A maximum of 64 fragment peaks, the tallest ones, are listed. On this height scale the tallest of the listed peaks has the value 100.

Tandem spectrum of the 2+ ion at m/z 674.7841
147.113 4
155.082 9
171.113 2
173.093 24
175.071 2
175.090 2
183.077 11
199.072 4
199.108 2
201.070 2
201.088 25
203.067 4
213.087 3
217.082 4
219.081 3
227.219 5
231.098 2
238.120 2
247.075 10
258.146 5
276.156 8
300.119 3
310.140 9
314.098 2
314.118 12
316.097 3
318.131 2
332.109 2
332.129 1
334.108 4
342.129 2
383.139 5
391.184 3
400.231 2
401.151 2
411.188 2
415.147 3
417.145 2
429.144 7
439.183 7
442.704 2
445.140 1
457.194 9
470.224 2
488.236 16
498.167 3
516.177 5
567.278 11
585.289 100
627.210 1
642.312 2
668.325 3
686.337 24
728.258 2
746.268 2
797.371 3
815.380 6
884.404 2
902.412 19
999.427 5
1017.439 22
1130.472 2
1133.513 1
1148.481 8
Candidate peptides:
1. EAMDSETPPDEK - 99%
Molecular formula: C54H85N13O25S | Precursor error: +2.7 ppm | Protein match: MICOS complex subunit MIC60 (immt, Q6PFS4) | Protein positions: 267-278 | Measured neutral mass: 1347.554 Da
Matched peaks:
- y1, 147.113
- internal TP-CO, 171.113
- a2, 173.093
- internal DS-CO, 175.071
- b2-H2O, 183.077
- internal SE-H2O, 199.072
- internal TP, 199.108
- b2, 201.088
- internal DS, 203.067
- internal PD, 213.087
- internal SE, 217.082
- internal MD-CO, 219.081
- internal ET, 231.098
- internal MD, 247.075
- y2-H2O, 258.146
- y2, 276.156
- internal SET-H2O, 300.119
- internal PPD, 310.140
- internal DSE-H2O, 314.098
- b3-H2O, 314.118
- internal MDS-H2O, 316.097
- internal SET, 318.131
- internal DSE, 332.109
- b3, 332.129
- internal MDS, 334.108
- internal PDE, 342.129
- y3, 391.184
- internal TPPD, 411.188
- b4-H2O, 429.144
- internal PPDE, 439.183
- y8-H2O²⁺, 442.704
- y4-H2O, 470.224
- y4, 488.236
- b5-H2O, 516.177
- y5-H2O, 567.278
- y5, 585.289
- y6-H2O, 668.325
- y6, 686.337
- b7-H2O, 746.268
- y7-H2O, 797.371
- y7, 815.380
- y8-H2O, 884.404
- y8, 902.412
- y9-H2O, 999.427
- y9, 1017.439
- y10-H2O, 1130.472
- y10, 1148.481

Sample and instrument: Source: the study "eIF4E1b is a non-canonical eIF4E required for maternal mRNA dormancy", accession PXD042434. Sample origin: Danio rerio. The protein sample was treated with trypsin for digestion. MS/MS fragmentation: HCD.